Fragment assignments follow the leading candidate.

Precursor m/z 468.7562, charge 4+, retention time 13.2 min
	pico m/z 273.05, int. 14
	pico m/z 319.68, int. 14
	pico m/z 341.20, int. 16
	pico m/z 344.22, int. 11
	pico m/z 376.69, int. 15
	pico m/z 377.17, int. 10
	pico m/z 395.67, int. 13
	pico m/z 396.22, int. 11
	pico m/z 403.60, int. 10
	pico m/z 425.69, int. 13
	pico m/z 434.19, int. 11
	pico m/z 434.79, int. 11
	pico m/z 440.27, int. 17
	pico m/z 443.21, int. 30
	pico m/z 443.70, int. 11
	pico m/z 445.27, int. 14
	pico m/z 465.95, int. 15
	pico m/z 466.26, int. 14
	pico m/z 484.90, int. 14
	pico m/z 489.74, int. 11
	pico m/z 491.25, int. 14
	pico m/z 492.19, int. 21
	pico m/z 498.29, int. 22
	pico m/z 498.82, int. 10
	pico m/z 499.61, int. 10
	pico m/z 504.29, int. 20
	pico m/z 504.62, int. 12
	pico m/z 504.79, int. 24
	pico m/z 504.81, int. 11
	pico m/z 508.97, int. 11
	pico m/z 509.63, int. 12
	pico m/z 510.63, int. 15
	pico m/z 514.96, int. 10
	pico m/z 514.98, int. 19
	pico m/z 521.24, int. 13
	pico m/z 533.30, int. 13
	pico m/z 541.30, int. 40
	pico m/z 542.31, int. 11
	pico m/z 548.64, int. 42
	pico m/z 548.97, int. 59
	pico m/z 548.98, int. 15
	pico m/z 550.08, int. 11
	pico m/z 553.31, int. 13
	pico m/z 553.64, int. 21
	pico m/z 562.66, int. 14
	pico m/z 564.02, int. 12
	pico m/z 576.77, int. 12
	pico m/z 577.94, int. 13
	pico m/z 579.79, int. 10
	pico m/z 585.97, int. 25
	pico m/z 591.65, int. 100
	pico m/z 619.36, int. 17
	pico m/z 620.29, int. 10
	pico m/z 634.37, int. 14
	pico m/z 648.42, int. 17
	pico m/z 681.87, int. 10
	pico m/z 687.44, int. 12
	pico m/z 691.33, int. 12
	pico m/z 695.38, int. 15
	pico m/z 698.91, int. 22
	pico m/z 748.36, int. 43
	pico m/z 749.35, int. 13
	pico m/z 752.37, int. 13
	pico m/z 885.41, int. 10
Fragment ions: 377.17 (y3) | 492.19 (y4) | 620.29 (y5) | 691.33 (y6) | 748.36 (y7) | 885.41 (y8) | 443.21 (y8++) | 499.61 (y13+++) | 548.64 (y14+++) | 591.65 (y15+++) | 434.19 (y8-H2O++) | 548.97 (y14+++ 13C)
Interpretation: VEFTRILKHGAKDKDD [99%]
Mods: none | Calculated mass: 1870.9901 Da | Error: +3.0 ppm | Explained intensity: 32% | Cleavages seen: 9 of 15 | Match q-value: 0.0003 | Protein match: Myosin regulatory light polypeptide 9 (Myl9, Q9CQ19) | Order not fixed by the main ion series: T4-K8, K14-D16

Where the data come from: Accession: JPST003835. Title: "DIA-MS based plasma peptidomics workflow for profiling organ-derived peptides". This sample is of Mus musculus origin. Sample details: material: muscle; extract: endogenous peptide extract. The samples were not digested with a protease. These spectra were measured on timsTOF HT.